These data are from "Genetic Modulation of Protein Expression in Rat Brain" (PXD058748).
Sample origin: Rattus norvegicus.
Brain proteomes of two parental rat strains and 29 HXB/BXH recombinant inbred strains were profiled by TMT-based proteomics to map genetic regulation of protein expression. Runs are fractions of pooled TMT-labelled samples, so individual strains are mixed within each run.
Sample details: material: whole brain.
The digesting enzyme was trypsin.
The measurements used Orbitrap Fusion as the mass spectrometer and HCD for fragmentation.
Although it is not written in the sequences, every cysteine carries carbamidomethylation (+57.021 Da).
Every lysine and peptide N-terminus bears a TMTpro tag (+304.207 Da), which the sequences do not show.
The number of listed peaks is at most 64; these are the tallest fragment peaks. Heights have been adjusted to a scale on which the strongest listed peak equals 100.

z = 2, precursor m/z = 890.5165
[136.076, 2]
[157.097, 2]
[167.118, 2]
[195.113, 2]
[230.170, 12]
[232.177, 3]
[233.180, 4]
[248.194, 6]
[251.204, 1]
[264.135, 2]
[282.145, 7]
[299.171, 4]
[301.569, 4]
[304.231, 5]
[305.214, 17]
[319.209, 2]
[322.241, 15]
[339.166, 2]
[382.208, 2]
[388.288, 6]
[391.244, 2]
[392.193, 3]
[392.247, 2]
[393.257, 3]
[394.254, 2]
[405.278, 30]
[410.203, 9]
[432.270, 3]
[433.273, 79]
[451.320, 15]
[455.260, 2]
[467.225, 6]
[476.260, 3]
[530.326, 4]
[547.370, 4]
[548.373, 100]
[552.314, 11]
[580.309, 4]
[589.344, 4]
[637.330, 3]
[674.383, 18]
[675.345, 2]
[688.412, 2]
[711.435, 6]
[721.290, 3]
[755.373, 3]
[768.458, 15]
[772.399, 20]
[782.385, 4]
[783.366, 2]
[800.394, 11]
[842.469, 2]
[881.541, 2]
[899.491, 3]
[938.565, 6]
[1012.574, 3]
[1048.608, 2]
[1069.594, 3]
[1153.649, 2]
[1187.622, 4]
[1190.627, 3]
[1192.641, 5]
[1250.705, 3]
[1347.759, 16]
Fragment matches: y2 548.373, b1 433.273, a1 405.278, y10²⁺ 674.383, intact tag 305.214, y10 1347.759, y1 451.320, y4 768.458, internal PPSQ 410.203, internal PPS 282.145, y3 711.435, y6 938.565, internal PPSQG 467.225, internal PPSQGL 580.309, internal QGL 299.171, b2 530.326, y9 1250.705, b7 1012.574, b8 1069.594, b6 899.491, immonium Y 136.076, y8 1153.649, b5 842.469, y5 881.541, internal PPS-H2O 264.135, internal PP-CO 167.118, internal PP 195.113
Putative IDs: {"QPPSQGLGYPK": 0.99}
Modifications: only the fixed ones
Mass error: +0.5 ppm
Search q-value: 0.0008
Neutral mass: 1779.018 Da